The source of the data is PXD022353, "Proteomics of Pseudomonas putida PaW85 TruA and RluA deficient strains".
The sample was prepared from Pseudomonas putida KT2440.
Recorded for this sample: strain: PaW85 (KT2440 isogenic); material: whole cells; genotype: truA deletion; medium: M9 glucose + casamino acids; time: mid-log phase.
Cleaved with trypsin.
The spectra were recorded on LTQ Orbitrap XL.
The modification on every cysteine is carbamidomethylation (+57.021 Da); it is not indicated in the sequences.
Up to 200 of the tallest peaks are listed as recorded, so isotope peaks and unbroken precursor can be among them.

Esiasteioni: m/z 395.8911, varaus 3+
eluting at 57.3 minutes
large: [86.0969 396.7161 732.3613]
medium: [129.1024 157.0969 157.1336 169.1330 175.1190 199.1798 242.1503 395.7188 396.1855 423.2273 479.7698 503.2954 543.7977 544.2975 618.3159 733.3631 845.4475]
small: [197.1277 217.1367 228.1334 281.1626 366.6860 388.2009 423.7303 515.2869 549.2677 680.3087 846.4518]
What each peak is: {"175.1190": "y_1 +R", "503.2954": "y_4 +AKE", "618.3159": "y_5 +D", "732.3613": "y_6 +N", "366.6860": "y_6²⁺", "845.4475": "y_7 +I", "423.2273": "y_7²⁺", "479.7698": "y_8²⁺ +L", "515.2869": "y_9²⁺ +A", "543.7977": "y_10²⁺ +G", "157.0969": "b_2 +VG", "228.1334": "b_3 +A", "129.1024": "a_2", "242.1503": "internal GAL", "86.0969": "immonium L/I", "423.7303": "y_7²⁺ M+1", "544.2975": "y_10²⁺ M+1", "733.3631": "y_6 M+1", "846.4518": "y_7 M+1"}
Potential peptides:
1. VGALINDAKER (firm, 99%)
Molecular formula: C50H88N16O17
Calculated monoisotopic mass: 1184.6513 Da
Intensity explained: 68%
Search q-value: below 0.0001
Protein: Phenylalanine--tRNA ligase alpha subunit (pheS, Q88K23)
Protein's organism: Pseudomonas putida
Measured neutral mass: 1184.651 Da
Order taken from the database: A8-E10